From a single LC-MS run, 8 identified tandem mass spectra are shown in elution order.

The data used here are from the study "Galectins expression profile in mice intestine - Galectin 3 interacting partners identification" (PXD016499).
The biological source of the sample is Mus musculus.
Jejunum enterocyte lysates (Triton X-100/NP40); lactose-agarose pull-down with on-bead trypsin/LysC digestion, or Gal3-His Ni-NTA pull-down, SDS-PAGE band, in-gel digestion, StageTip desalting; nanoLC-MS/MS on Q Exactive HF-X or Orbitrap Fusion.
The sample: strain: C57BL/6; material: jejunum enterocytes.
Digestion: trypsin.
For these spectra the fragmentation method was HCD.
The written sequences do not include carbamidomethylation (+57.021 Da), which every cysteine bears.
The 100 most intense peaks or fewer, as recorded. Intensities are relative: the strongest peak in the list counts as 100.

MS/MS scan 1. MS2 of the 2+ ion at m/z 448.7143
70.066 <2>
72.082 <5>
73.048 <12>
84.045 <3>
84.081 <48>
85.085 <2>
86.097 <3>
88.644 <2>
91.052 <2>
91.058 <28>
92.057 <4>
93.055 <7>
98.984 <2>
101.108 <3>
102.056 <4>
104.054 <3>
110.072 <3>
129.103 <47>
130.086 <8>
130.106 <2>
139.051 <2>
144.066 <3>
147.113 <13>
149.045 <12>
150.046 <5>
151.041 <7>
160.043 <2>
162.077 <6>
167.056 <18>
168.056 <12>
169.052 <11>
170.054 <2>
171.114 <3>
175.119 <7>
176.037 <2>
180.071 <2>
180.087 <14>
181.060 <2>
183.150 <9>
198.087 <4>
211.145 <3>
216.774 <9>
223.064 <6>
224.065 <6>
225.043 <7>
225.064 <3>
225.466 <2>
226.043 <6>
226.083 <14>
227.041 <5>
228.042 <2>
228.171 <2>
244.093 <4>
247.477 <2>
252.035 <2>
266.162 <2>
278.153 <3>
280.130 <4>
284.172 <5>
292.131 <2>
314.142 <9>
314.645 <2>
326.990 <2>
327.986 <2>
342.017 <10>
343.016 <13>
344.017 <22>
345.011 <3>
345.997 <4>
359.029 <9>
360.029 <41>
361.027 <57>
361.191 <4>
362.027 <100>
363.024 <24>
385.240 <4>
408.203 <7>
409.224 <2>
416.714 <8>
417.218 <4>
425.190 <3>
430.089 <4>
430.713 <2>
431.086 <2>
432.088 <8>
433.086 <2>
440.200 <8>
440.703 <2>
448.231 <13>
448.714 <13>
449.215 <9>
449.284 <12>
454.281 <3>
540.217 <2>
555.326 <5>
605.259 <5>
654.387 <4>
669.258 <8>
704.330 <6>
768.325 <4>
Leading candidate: KVEDM[+15.9949]MK
Posterior probability: 85%
Lower-ranked matches: nothing close
Theoretical neutral mass: 895.4143 Da; From protein: Elongation factor 2 (Eef2, P58252); Position in protein: 252-258; Observed mass: 895.414 Da
Labelled peaks: immonium V (72.082) | immonium E-H2O (84.045) | immonium K-NH3 (84.081) | immonium K-NH3 13C (85.085) | a1 (101.108) | immonium E (102.056) | immonium M (104.054) | y1-H2O (129.103) | y1-NH3 (130.086) | y1-H2O 13C (130.106) | y1 (147.113) | b2-NH3 (211.145) | b2 (228.171) | y2 (278.153) | y3-CH4SO (361.191) | parent-CH4SO²⁺ (416.714) | parent-CH4SO²⁺ 13C (417.218) | y3 (425.190) | parent-NH3²⁺ (440.200) | parent-NH3²⁺ 13C (440.703) | parent²⁺ (448.714) | parent²⁺ 13C (449.215) | y4 (540.217) | y5-CH4SO (605.259) | y5 (669.258) | y6-CH4SO (704.330) | y6 (768.325)

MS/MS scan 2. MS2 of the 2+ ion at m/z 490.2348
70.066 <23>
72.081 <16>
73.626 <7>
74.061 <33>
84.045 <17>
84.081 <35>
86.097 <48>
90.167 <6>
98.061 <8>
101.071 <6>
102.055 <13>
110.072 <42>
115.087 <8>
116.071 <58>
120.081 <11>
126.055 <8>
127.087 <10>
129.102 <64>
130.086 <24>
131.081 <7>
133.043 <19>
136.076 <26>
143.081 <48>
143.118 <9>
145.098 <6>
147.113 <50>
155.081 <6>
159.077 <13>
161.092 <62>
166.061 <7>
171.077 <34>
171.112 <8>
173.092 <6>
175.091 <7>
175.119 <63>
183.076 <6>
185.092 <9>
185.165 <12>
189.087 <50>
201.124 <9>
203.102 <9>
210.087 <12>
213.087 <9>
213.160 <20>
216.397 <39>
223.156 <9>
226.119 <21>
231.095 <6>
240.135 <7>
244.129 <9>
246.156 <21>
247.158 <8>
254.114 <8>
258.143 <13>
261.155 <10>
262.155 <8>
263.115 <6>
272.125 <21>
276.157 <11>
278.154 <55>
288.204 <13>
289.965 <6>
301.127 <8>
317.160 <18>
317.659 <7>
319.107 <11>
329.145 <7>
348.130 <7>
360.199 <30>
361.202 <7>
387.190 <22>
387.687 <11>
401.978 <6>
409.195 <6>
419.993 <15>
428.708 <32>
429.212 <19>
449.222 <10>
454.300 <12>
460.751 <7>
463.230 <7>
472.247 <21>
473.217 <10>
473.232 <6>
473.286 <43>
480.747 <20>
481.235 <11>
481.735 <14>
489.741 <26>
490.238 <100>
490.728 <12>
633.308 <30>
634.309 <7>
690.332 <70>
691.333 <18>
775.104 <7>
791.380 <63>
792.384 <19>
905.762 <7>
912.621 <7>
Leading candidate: STTGCLNAR
Posterior probability: 99%
Lower-ranked matches: nothing close
Theoretical neutral mass: 978.4553 Da; From protein: Integrin beta-2 (Itgb2, P11835); Position in protein: 579-587; Observed mass: 978.455 Da
Labelled peaks: immonium T (74.061) | immonium L/I (86.097) | immonium C(cam) (133.043) | a2 (161.092) | b2-H2O (171.077) | y1 (175.119) | b2 (189.087) | y2 (246.156) | y2 13C (247.158) | b3-H2O (272.125) | y5²⁺ (317.160) | y5²⁺ 13C (317.659) | int TGC (319.107) | b4-H2O (329.145) | y3 (360.199) | y3 13C (361.202) | y7-H2O²⁺ (387.190) | y4 (473.286) | parent-H2O²⁺ (481.235) | parent-H2O²⁺ 13C (481.735) | parent²⁺ (490.238) | y5 (633.308) | y5 13C (634.309) | y6 (690.332) | y6 13C (691.333) | y7 (791.380) | y7 13C (792.384)

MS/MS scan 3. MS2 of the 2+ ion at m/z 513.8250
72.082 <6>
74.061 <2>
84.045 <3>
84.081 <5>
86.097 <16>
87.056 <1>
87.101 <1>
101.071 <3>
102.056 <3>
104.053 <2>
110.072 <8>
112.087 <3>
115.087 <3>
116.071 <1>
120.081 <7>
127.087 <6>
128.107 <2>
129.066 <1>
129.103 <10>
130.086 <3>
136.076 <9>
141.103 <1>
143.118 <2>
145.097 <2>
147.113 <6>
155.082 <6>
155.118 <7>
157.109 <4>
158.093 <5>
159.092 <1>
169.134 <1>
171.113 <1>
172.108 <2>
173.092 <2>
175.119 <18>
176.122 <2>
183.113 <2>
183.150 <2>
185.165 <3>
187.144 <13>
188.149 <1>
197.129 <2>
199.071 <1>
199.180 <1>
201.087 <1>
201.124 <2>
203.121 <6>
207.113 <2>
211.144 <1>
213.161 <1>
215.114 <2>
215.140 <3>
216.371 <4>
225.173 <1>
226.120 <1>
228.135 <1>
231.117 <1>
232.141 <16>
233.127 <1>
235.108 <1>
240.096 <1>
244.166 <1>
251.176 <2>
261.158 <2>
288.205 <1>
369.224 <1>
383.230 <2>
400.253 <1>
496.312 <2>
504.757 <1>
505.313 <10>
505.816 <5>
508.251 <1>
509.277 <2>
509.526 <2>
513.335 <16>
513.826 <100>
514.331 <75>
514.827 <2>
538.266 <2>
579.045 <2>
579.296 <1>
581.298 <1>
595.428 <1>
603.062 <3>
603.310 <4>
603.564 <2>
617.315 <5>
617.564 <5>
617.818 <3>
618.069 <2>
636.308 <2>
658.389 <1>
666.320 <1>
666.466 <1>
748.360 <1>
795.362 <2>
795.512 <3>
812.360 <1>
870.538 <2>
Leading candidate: RIVLLAEGR
Posterior probability: 99%
Lower-ranked matches: nothing close
Theoretical neutral mass: 1025.6346 Da; From protein: Putative adenosylhomocysteinase 3 (Ahcyl2, Q68FL4); Position in protein: 516-524; Observed mass: 1025.635 Da
Labelled peaks: immonium V (72.082) | immonium E-H2O (84.045) | immonium L/I (86.097) | immonium L/I 13C (87.101) | immonium E (102.056) | immonium R-NH3 (112.087) | y1-H2O (157.109) | y1-NH3 (158.093) | y1 (175.119) | y1 13C (176.122) | y2-NH3 (215.114) | y2 (232.141) | parent-NH3²⁺ (505.313) | parent-NH3²⁺ 13C (505.816) | parent²⁺ (513.826) | parent²⁺ 13C (514.331) | b5 (595.428) | y6 (658.389) | b6 (666.466) | b7 (795.512) | y8 (870.538)

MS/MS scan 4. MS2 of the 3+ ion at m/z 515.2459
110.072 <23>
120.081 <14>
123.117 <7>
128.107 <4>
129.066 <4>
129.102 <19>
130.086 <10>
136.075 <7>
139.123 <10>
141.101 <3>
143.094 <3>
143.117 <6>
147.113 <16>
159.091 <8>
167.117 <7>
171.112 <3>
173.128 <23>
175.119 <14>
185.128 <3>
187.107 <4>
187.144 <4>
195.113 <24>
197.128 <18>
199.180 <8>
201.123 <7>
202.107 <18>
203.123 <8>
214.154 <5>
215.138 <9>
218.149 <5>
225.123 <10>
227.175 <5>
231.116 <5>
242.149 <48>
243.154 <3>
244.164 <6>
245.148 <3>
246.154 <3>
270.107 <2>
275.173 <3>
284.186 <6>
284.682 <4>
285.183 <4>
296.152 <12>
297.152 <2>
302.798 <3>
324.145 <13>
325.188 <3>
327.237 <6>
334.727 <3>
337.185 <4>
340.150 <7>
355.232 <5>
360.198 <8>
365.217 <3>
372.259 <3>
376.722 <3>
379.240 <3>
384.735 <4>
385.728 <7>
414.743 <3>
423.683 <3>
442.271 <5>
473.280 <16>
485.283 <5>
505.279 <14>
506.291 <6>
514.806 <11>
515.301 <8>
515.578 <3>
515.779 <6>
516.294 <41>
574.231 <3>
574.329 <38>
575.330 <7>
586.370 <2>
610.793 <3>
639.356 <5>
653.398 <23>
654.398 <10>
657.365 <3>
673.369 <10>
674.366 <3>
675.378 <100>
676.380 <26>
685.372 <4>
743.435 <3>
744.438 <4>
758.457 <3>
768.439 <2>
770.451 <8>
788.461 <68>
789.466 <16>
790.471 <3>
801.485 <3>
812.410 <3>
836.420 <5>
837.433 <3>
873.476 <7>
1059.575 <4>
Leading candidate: HWPSSHNWFFAK
Posterior probability: 90%
Lower-ranked matches: nothing close
Theoretical neutral mass: 1542.7157 Da; From protein: Protein CREG1 (Creg1, O88668); Position in protein: 180-191; Observed mass: 1542.716 Da
Labelled peaks: immonium H (110.072) | immonium F (120.081) | y1-H2O (129.102) | y1-NH3 (130.086) | y1 (147.113) | immonium W (159.091) | y2-NH3 (201.123) | y2 (218.149) | a2 (296.152) | a2 13C (297.152) | b2 (324.145) | y3 (365.217) | b7²⁺ (423.683) | y10²⁺ (610.793) | y6 (812.410)

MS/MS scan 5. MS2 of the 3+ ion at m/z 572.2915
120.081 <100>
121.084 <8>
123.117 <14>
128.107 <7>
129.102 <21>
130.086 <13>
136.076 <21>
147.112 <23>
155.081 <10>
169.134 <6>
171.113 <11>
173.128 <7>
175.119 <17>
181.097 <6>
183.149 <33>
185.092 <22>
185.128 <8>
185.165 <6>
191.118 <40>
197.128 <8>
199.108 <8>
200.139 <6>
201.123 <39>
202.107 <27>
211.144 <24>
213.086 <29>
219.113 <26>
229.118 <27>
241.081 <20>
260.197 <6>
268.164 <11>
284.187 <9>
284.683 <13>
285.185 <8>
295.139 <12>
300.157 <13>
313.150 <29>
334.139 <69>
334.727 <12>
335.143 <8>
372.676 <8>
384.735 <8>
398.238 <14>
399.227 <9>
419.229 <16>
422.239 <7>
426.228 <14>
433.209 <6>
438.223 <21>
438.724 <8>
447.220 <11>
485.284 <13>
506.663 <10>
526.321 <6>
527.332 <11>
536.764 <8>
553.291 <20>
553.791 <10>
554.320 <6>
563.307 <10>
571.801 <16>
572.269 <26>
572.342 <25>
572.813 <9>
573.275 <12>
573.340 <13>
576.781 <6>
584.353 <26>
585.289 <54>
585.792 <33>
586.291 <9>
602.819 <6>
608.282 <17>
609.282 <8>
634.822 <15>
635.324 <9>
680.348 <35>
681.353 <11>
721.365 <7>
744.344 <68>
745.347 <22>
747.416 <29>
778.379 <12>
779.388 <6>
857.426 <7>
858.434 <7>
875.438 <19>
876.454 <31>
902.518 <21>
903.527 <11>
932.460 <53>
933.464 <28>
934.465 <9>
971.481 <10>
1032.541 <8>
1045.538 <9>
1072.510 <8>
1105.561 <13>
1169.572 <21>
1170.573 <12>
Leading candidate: FADIVPTNLPHM[+15.9949]TSR
Posterior probability: 99%
Lower-ranked matches: nothing close
Theoretical neutral mass: 1713.8508 Da; From protein: Cytochrome P450 2D26 (Cyp2d26, Q8CIM7); Position in protein: 369-383; Observed mass: 1713.853 Da
Labelled peaks: immonium F (120.081) | immonium F 13C (121.084) | y1 (175.119) | a2 (191.118) | b2 (219.113) | int PTN-H2O (295.139) | int ADI (300.157) | int PTN (313.150) | b3 (334.139) | b3 13C (335.143) | y6²⁺ (372.676) | a4 (419.229) | b4 (447.220) | y9²⁺ (536.764) | y10-CH4SO²⁺ (553.291) | y10-CH4SO²⁺ 13C (553.791) | y10-NH3²⁺ (576.781) | y10²⁺ (585.289) | y10²⁺ 13C (585.792) | y10²⁺ 13C2 (586.291) | y11²⁺ (634.822) | y11²⁺ 13C (635.324) | y6-CH4SO (680.348) | y6-CH4SO 13C (681.353) | y6 (744.344) | y6 13C (745.347) | y7 (857.426) | b8 (858.434) | y9 (1072.510) | y10 (1169.572) | y10 13C (1170.573)

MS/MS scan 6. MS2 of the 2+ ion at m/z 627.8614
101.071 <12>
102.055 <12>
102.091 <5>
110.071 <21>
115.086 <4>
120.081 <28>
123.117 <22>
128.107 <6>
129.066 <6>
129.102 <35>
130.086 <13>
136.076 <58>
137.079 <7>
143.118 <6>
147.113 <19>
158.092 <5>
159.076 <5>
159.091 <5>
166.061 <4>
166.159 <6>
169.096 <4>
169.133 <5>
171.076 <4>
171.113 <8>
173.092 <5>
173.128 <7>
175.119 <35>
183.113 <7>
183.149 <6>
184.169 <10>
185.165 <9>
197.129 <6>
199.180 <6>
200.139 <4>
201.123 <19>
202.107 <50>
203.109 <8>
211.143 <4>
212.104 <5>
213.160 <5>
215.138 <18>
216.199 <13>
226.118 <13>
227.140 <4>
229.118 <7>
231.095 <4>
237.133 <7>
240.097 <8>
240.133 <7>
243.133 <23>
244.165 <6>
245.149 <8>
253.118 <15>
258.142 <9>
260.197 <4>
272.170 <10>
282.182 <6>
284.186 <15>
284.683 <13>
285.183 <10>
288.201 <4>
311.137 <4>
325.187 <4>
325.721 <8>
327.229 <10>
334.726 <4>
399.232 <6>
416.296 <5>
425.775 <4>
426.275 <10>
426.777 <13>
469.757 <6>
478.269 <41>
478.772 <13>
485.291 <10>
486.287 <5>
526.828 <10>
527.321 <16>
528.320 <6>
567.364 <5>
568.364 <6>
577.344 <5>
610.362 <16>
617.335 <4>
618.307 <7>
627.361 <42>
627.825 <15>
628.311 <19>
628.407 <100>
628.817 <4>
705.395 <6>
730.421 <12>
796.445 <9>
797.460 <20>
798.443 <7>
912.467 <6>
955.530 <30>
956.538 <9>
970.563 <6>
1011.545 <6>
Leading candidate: ISVPQLQNTVR
Posterior probability: 98%
Lower-ranked matches: nothing close
Theoretical neutral mass: 1253.7092 Da; From protein: Epiplakin (Eppk1, Q8R0W0); Position in protein: 1178-1188; Observed mass: 1253.708 Da
Labelled peaks: immonium Q (101.071) | y1-NH3 (158.092) | a2 (173.128) | y1 (175.119) | b2-H2O (183.113) | b2 (201.123) | b3-H2O (282.182) | y8-NH3²⁺ (469.757) | y8²⁺ (478.269) | y8²⁺ 13C (478.772) | y5 (617.335) | y6 (730.421) | y8 (955.530) | y8 13C (956.538)

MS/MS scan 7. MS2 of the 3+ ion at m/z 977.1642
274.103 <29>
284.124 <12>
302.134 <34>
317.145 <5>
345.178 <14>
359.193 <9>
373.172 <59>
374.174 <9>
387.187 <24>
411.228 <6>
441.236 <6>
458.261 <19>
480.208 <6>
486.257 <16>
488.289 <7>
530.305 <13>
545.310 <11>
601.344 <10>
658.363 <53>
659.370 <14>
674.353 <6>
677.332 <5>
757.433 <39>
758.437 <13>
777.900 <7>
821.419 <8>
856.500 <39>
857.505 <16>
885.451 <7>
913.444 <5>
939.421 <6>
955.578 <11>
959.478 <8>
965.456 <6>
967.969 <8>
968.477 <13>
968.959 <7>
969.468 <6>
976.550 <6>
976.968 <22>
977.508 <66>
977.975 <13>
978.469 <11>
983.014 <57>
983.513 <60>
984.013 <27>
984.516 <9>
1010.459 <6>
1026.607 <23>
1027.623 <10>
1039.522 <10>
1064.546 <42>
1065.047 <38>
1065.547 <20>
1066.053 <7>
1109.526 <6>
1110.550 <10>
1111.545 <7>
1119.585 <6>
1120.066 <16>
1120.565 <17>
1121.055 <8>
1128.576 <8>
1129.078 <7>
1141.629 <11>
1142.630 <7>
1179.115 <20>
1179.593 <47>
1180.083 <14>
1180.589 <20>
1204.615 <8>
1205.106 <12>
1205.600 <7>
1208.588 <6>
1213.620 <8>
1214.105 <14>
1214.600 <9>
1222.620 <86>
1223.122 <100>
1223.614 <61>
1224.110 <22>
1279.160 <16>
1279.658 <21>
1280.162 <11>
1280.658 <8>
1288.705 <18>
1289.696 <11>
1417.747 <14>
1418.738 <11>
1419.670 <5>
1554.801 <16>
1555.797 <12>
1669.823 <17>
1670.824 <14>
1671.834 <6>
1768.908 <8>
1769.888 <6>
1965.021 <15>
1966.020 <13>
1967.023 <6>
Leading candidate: VSDAISTQYPVVDHEFDAVVVGAGGAGLR
Posterior probability: 99%
Lower-ranked matches: nothing close
Theoretical neutral mass: 2928.4618 Da; From protein: Succinate dehydrogenase [ubiquinone] flavoprotein subunit, mitochondrial (Sdha, Q8K2B3); Position in protein: 47-75; Observed mass: 2928.471 Da
Labelled peaks: int SDA (274.103) | b3-H2O (284.124) | b3 (302.134) | int STQ (317.145) | a4 (345.178) | b4 (373.172) | b4 13C (374.174) | int SDAI (387.187) | a5 (458.261) | int STQY (480.208) | b5 (486.257) | y6 (530.305) | y7 (601.344) | y8 (658.363) | y8 13C (659.370) | y9 (757.433) | y9 13C (758.437) | y16²⁺ (777.900) | y10 (856.500) | y10 13C (857.505) | y11 (955.578) | b9 (965.456) | y20²⁺ (983.014) | y20²⁺ 13C (983.513) | y20²⁺ 13C2 (984.013) | y20²⁺ 13C3 (984.516) | y12 (1026.607) | y21²⁺ (1064.546) | y21²⁺ 13C (1065.047) | y21²⁺ 13C2 (1065.547) | y21²⁺ 13C3 (1066.053) | y22-H2O²⁺ (1119.585) | y22-NH3²⁺ (1120.066) | y22-NH3²⁺ 13C (1120.565) | y22²⁺ (1128.576) | y22²⁺ 13C (1129.078) | y13 (1141.629) | y13 13C (1142.630) | y23²⁺ (1179.115) | y24-H2O²⁺ (1213.620) | y24-NH3²⁺ (1214.105) | y24-NH3²⁺ 13C (1214.600) | y24²⁺ (1222.620) | y24²⁺ 13C (1223.122) | y24²⁺ 13C2 (1223.614) | y24²⁺ 13C3 (1224.110) | y25²⁺ (1279.160) | y25²⁺ 13C (1279.658) | y25²⁺ 13C2 (1280.162) | y25²⁺ 13C3 (1280.658) | y14 (1288.705) | y15 (1417.747) | y16 (1554.801) | y16 13C (1555.797) | y17 (1669.823) | y17 13C (1670.824) | y17 13C2 (1671.834) | y18 (1768.908) | y20 (1965.021) | y20 13C (1966.020) | y20 13C2 (1967.023)

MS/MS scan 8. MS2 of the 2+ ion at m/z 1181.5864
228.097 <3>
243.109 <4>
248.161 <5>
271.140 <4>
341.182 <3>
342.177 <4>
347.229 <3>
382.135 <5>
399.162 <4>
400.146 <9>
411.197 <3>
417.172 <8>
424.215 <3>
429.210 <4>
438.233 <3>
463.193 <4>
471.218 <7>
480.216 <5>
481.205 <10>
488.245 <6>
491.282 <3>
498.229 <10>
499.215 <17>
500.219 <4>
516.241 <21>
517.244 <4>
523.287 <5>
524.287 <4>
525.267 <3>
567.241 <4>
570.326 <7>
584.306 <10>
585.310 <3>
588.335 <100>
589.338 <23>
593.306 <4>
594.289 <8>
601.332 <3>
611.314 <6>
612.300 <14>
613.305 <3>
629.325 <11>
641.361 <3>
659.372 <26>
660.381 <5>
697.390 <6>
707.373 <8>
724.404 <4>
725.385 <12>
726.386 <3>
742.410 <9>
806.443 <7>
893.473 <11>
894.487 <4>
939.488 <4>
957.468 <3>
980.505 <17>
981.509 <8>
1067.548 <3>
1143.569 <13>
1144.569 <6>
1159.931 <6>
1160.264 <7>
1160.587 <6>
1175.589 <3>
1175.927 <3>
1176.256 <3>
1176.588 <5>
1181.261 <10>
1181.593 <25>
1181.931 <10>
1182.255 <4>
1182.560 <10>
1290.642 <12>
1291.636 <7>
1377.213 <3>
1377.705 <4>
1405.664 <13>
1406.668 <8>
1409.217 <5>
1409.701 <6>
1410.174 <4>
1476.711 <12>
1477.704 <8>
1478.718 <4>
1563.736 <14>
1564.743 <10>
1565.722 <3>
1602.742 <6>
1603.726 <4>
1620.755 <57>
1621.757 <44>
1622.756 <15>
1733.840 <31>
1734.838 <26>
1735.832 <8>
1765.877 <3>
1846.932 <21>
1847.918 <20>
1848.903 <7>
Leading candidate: SSAGNVLLGSADFYSSFAPGSVTK
Posterior probability: 99%
Lower-ranked matches: nothing close
Theoretical neutral mass: 2361.1489 Da; From protein: GTPase IMAP family member GIMD1 (Gimd1, E9PW74); Position in protein: 22-45; Observed mass: 2361.158 Da
Labelled peaks: b3-H2O (228.097) | int AGN (243.109) | y2 (248.161) | int GNV (271.140) | int PGSV (341.182) | int AGNV (342.177) | y3 (347.229) | b5-H2O (399.162) | b5-NH3 (400.146) | b5 (417.172) | a6 (488.245) | y5 (491.282) | b6-H2O (498.229) | b6-NH3 (499.215) | b6-NH3 13C (500.219) | b6 (516.241) | b6 13C (517.244) | y6-H2O (570.326) | y6 (588.335) | y6 13C (589.338) | a7 (601.332) | b7-H2O (611.314) | b7-NH3 (612.300) | b7-NH3 13C (613.305) | b7 (629.325) | y7-H2O (641.361) | y7 (659.372) | y7 13C (660.381) | b8-H2O (724.404) | b8-NH3 (725.385) | b8-NH3 13C (726.386) | b8 (742.410) | y8 (806.443) | y9 (893.473) | b11-H2O (939.488) | y10 (980.505) | y10 13C (981.509) | y11 (1143.569) | y11 13C (1144.569) | y12 (1290.642) | y12 13C (1291.636) | y13 (1405.664) | y13 13C (1406.668) | y14 (1476.711) | y14 13C (1477.704) | y14 13C2 (1478.718) | y15 (1563.736) | y15 13C (1564.743) | y16-H2O (1602.742) | y16 (1620.755) | y16 13C (1621.757) | y16 13C2 (1622.756) | y17 (1733.840) | y17 13C (1734.838) | y17 13C2 (1735.832) | y18 (1846.932)